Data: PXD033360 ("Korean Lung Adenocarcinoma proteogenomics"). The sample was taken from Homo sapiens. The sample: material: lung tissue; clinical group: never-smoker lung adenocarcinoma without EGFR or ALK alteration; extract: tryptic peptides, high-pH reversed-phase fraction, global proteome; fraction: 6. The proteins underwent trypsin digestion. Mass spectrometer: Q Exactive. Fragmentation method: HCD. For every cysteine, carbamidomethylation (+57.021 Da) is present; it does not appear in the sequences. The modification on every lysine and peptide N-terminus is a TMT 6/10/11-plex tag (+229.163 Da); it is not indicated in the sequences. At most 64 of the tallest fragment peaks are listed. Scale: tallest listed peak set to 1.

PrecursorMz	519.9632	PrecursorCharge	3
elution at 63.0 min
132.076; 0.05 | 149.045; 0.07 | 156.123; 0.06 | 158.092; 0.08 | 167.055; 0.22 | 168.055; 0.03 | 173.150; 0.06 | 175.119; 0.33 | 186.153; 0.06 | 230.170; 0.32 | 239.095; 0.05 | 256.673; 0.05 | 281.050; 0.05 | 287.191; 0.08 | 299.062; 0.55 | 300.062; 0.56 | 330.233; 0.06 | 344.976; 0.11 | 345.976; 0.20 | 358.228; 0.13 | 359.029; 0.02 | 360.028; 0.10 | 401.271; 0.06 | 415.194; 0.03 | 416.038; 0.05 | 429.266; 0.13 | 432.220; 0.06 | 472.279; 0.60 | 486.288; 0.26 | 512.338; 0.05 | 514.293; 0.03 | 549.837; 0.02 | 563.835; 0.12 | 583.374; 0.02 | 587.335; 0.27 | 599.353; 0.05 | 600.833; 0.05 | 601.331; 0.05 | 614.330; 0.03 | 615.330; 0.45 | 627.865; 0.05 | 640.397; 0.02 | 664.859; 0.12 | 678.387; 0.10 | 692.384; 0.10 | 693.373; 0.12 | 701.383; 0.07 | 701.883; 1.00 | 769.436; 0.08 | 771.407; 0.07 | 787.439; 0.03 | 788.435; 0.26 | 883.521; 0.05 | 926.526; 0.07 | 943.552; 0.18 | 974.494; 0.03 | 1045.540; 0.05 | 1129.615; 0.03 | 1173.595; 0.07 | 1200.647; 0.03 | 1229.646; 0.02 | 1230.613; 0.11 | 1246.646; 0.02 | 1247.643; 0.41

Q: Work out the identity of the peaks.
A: y1 +R 175.119 | y4 +AGE 432.220 | y7 +PGK 943.552 | y7^2 472.279 | y9 +GE 1129.615 | y10 +A 1200.647 | y10^2 600.833 | b1 +G 287.191 | b2 +A 358.228 | b3 +A 429.266 | b4 +G 486.288 | b5 +E 615.330 | b8^2 +PGK 563.835 | b9^2 +A 599.353 | b10^2 +G 627.865 | b11^2 +E 692.384 | y1-NH3 158.092 | y4-NH3 415.194 | y7-NH3 926.526 | a2 330.233 | a3 401.271 | a5 587.335 | precursor-NH3^3 514.293 | int(PGK) 512.338 | int(PGKA) 583.374 | int(PGKAG) 640.397 | int(PGKAGE) 769.436 | intact tag 230.170 | y10^2 iso1 601.331

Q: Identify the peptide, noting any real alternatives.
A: GAAGEPGKAGER
Assignment confidence: very strong, 99%

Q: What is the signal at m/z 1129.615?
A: The peak at m/z 1129.615 is y9: the last 9 residues (GEPGKAGER), charge 1+.

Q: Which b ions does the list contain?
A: b1, b2, b3, b4, b5, b8, b9, b10 and b11.

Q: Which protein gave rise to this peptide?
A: Collagen alpha-1(I) chain (COL1A1, P02452), residues 587 to 598.